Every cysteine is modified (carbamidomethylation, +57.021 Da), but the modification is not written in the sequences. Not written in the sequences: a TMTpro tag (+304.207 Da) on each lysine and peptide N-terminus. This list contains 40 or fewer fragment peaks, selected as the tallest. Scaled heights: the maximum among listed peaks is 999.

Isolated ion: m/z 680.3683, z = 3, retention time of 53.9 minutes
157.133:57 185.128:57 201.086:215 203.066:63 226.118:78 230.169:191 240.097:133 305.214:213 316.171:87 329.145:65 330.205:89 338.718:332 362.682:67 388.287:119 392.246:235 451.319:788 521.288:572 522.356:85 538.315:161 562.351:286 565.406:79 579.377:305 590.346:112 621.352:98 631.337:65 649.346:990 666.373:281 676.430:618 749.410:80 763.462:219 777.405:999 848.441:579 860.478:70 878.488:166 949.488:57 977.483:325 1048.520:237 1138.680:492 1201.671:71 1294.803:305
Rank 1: SEQQAEALDSPQK 99%
Chemical formula: C74[13C]14H145N19[15N]4O31
Theoretical neutral mass: 2038.0828 Da
Mass error: +0.1 ppm
Bonds covered: 12 of 12
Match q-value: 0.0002
Taxon: Mus musculus
Ion assignments: 157.133 [internal AL-CO], 185.128 [internal AL], 201.086 [internal AE], 203.066 [internal DS], 226.118 [internal PQ], 305.214 [whole tag], 329.145 [internal QAE], 330.205 [y(3)-NH3++], 338.718 [y(3)++], 392.246 [b(1)], 451.319 [y(1)], 521.288 [b(2)], 562.351 [y(2)-NH3], 579.377 [y(2)], 621.352 [a(3)], 631.337 [b(3)-H2O], 649.346 [b(3)], 676.430 [y(3)], 749.410 [a(4)], 763.462 [y(4)], 777.405 [b(4)], 848.441 [b(5)], 860.478 [y(5)-H2O], 878.488 [y(5)], 949.488 [a(6)], 977.483 [b(6)], 1048.520 [b(7)]

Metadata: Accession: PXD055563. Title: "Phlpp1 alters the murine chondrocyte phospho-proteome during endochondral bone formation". Derived from Mus musculus. Experimental condition: material: chondrocytes; extract: total protein (unenriched); fraction: 03. Proteins were cut into peptides with trypsin. Instrument of acquisition: Orbitrap Fusion Lumos.